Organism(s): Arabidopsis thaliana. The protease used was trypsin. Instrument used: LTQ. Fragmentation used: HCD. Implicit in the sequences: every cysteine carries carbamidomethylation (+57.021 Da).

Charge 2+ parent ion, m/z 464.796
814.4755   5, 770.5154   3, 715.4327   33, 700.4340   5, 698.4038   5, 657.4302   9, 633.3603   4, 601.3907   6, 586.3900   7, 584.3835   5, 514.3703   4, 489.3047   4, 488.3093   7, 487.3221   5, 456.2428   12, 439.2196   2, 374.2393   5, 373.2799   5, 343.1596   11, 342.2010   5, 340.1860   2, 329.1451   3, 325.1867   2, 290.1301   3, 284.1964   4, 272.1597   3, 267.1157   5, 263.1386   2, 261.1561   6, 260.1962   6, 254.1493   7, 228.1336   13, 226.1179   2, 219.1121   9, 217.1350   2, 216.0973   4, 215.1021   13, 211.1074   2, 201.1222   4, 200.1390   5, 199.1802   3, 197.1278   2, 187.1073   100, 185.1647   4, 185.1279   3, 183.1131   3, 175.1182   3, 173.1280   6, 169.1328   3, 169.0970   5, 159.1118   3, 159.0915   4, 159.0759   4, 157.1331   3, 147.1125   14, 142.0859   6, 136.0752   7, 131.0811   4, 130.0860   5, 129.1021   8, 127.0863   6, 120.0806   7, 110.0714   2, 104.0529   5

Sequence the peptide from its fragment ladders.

The precursor appears at m/z 464.796 with charge 2+; its neutral mass is 927.577 Da.

Beginning at water plus a proton (19.018), read the y ions from the C-terminus:
y1 147.1125: +128.0947 = K
y2 261.1561: +114.0436 = N
y3 374.2393: +113.0832 = L/I
y4 487.3221: +113.0828 = L/I
y5 586.3900: +99.0679 = V
y6 657.4302: +71.0402 = A
y7 770.5154: +113.0852 = L/I
From the last y ion to the intact peptide (MH+): 158.07 = a gap consistent with A + S, or G + T

The b ladder begins at 1.007 (a proton) and is read from the N-terminus:
b2 159.0759: +158.0686 = a gap consistent with A + S, or G + T
b3 272.1597: +113.0838 = L/I

The steps fix <158.0686>LAVLLNK, where a mass stands for residues that they leave open. L = Leu or Ile.

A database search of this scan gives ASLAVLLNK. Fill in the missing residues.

158.0686: AS, 158.069 by calculation
Peptide mass: 927.575 Da (calculated).

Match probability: 99%
Marked peaks: y1-H2O (129.1021) | y1-NH3 (130.0860) | a2 (131.0811) | y1 (147.1125) | b2 (159.0759) | b3-H2O (254.1493) | y2 (261.1561) | b3 (272.1597) | b4-H2O (325.1867) | y3 (374.2393) | y4 (487.3221) | y5 (586.3900) | y6 (657.4302) | y7 (770.5154)